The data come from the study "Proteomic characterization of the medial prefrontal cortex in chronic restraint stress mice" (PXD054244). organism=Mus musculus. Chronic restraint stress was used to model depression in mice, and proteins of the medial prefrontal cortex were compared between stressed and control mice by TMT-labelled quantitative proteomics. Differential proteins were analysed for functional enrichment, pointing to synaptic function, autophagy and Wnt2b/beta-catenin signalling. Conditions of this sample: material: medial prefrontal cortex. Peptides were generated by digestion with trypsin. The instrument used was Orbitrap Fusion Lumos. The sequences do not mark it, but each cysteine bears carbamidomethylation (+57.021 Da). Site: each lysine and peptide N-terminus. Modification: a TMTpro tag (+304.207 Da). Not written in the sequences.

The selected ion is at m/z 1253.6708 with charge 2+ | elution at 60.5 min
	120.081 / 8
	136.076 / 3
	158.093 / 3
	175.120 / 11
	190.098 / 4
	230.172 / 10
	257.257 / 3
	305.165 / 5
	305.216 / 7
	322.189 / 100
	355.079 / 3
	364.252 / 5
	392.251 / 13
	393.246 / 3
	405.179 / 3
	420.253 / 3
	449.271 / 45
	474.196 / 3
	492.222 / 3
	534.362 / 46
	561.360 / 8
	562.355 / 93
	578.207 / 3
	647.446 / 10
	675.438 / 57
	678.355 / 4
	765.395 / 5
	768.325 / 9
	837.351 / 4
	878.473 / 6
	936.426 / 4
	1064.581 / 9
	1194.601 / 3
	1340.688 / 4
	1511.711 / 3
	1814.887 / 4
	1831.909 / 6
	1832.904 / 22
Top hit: SGIIPGSYSFESVLSAVADFR, probability 0.99
PTMs: only the fixed ones
Calculated mass: 2505.3076 Da
Share of listed intensity explained: 84%
Backbone bonds with an ion: 11 of 20
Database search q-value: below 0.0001
Species: Mus musculus
Interpreted peaks:
y1 175.120
y2 322.189
y6 678.355
y7 765.395
y8 878.473
y10 1064.581
y12 1340.688
y17 1831.909
b1 392.251
b2 449.271
b3 562.355
b4 675.438
y1-NH3 158.093
y2-NH3 305.165
y17-NH3 1814.887
a1 364.252
a3 534.362
a4 647.446
internal PGSY 405.179
Imm-F 120.081
Imm-Y 136.076
tag ion 305.216